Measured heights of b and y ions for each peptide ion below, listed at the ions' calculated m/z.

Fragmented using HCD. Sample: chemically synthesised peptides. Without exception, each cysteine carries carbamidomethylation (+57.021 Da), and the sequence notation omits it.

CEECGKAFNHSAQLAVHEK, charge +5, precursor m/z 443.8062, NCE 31
* 147.113 / 196 [y1+]
* 195.111 / 14 [y5+++]
* 207.111 / 184 [y3++]
* 256.645 / 60 [y4++]
* 276.155 / 288 [y2+]
* 290.081 / 253 [b2+]
* 292.164 / 77 [y5++]
* 348.706 / 18 [y6++]
* 411.831 / 79 [b10+++]
* 412.735 / 41 [y7++]
* 413.214 / 1000 [y3+]
* 418.157 / 37 [b7++]
* 419.123 / 141 [b3+]
* 440.841 / 109 [b11+++]
* 448.253 / 15 [y8++]
* 464.520 / 135 [b12+++]
* 491.769 / 21 [y9++]
* 507.207 / 197 [b13+++]
* 512.283 / 693 [y4+]
* 548.713 / 40 [b9++]
* 579.154 / 39 [b4+]
* 583.320 / 631 [y5+]
* 599.634 / 15 [y16+++]
* 617.320 / 43 [y11++]
* 636.175 / 18 [b5+]
* 660.758 / 65 [b11++]
* 696.277 / 115 [b12++]
* 696.404 / 292 [y6+]
* 726.373 / 38 [y13++]
* 760.306 / 160 [b13++]
* 824.462 / 38 [y7+]
* 835.307 / 20 [b7+]
* 895.500 / 19 [y8+]
* 982.532 / 15 [y9+]

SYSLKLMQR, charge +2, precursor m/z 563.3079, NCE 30
* 175.119 / 663 [y1+]
* 251.103 / 576 [b2+]
* 338.135 / 525 [b3+]
* 338.202 / 327 [y5++]
* 394.744 / 104 [y6++]
* 434.218 / 493 [y3+]
* 438.260 / 814 [y7++]
* 519.792 / 131 [y8++]
* 547.302 / 945 [y4+]
* 675.397 / 836 [y5+]
* 788.481 / 384 [y6+]
* 875.513 / 1000 [y7+]

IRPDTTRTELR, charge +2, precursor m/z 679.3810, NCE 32
* 175.119 / 941 [y1+]
* 270.192 / 731 [b2+]
* 288.203 / 1000 [y2+]
* 438.749 / 128 [y7++]
* 482.272 / 752 [b4+]
* 518.293 / 114 [y4+]
* 535.783 / 108 [b9++]
* 544.788 / 323 [y9++]
* 592.325 / 480 [b10++]
* 622.839 / 137 [y10++]
* 684.367 / 109 [b6+]
* 876.490 / 527 [y7+]
* 1070.559 / 453 [b9+]
* 1088.569 / 431 [y9+]
* 1183.643 / 112 [b10+]

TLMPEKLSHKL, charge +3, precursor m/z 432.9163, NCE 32
* 132.102 / 59 [y1+]
* 199.132 / 7 [y3++]
* 215.139 / 365 [b2+]
* 260.197 / 169 [y2+]
* 346.180 / 7 [b3+]
* 363.237 / 19 [y6++]
* 397.256 / 71 [y3+]
* 427.758 / 40 [y7++]
* 476.285 / 1000 [y8++]
* 484.288 / 118 [y4+]
* 541.805 / 403 [y9++]
* 597.372 / 108 [y5+]
* 725.467 / 159 [y6+]
* 854.509 / 155 [y7+]
* 951.562 / 250 [y8+]

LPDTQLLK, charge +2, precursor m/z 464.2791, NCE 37
* 147.113 / 543 [y1+]
* 211.144 / 85 [b2+]
* 260.197 / 299 [y2+]
* 326.171 / 66 [b3+]
* 373.281 / 267 [y3+]
* 407.737 / 696 [y7++]
* 427.219 / 29 [b4+]
* 501.340 / 91 [y4+]
* 555.277 / 626 [b5+]
* 602.387 / 576 [y5+]
* 668.361 / 123 [b6+]
* 717.414 / 1000 [y6+]
* 814.467 / 504 [y7+]

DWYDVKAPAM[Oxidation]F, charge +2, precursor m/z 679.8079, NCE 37
* 166.086 / 219 [y1+]
* 302.114 / 1000 [b2+]
* 313.122 / 437 [y2+]
* 384.159 / 127 [y3+]
* 465.177 / 88 [b3+]
* 481.212 / 907 [y4+]
* 552.249 / 287 [y5+]
* 580.204 / 190 [b4+]
* 679.272 / 40 [b5+]
* 680.344 / 208 [y6+]
* 779.412 / 76 [y7+]
* 878.404 / 98 [b7+]
* 894.439 / 64 [y8+]
* 1046.494 / 20 [b9+]
* 1057.502 / 37 [y9+]

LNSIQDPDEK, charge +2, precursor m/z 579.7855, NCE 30
* 147.113 / 388 [y1+]
* 228.134 / 639 [b2+]
* 276.155 / 167 [y2+]
* 315.166 / 296 [b3+]
* 488.235 / 956 [y4+]
* 603.262 / 360 [y5+]
* 671.336 / 210 [b6+]
* 731.321 / 616 [y6+]
* 844.405 / 279 [y7+]
* 931.437 / 1000 [y8+]
* 1045.480 / 258 [y9+]

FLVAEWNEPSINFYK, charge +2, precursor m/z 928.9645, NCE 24
* 147.113 / 113 [y1+]
* 261.160 / 958 [b2+]
* 310.176 / 215 [y2+]
* 360.228 / 506 [b3+]
* 431.265 / 200 [b4+]
* 457.245 / 139 [y3+]
* 560.308 / 246 [b5+]
* 571.287 / 309 [y4+]
* 649.314 / 75 [y10++]
* 684.372 / 64 [y5+]
* 746.387 / 158 [b6+]
* 771.404 / 61 [y6+]
* 798.888 / 71 [y13++]
* 860.430 / 78 [b7+]
* 868.456 / 1000 [y7+]
* 989.473 / 190 [b8+]
* 997.499 / 290 [y8+]
* 1111.542 / 562 [y9+]
* 1297.621 / 548 [y10+]
* 1426.664 / 281 [y11+]
* 1497.701 / 386 [y12+]
* 1596.769 / 86 [y13+]